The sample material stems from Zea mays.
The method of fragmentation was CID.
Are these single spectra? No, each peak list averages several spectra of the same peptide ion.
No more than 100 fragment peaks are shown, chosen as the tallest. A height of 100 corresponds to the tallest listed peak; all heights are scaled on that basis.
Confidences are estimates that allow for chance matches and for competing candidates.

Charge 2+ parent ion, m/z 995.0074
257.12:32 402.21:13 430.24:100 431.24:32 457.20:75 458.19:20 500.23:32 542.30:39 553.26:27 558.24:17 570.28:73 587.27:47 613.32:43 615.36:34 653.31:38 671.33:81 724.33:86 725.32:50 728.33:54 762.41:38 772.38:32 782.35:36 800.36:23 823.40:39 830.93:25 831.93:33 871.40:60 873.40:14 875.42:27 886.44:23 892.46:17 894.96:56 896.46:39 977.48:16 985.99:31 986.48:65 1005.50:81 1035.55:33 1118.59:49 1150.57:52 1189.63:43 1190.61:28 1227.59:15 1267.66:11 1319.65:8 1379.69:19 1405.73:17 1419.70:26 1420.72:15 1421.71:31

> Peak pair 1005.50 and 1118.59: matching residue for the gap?
The spacing of 113.09 matches leucine or isoleucine (L/I), whose residue mass is 113.08.

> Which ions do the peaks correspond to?
430.24: y3 +PWK
615.36: y5 +GK
762.41: y6 +F
1005.50: y8 +NE
1118.59: y9 +L
1189.63: y10 +A
1419.70: y12 +TE
830.93: y14++ +QL
894.96: y15++ +Q
457.20: b4
570.28: b5 +L
671.33: b6 +T
800.36: b7 +E
871.40: b8 +A
1227.59: b11 +LNE
886.44: y15-NH3++
553.26: b5-NH3
653.31: b6-H2O
782.35: b7-H2O
772.38: a7
985.99: prec-H2O++
986.48: prec-NH3++
257.12: int QQ
431.24: y3 M+1
1190.61: y10 M+1
1420.72: y12 M+1

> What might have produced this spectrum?
- AEQQLTEALNEFGKPWK, 99%

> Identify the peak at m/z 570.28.
The signal at m/z 570.28 is annotated b5: the first 5 residues (AEQQL), charge 1+.

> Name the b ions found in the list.
b4, b5, b6, b7, b8 and b11.

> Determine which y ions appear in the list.
y3, y5, y6, y8, y9, y10, y12, y14 and y15.

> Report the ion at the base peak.
Identity of m/z 430.24: y3 - the last 3 residues (PWK), charge 1+.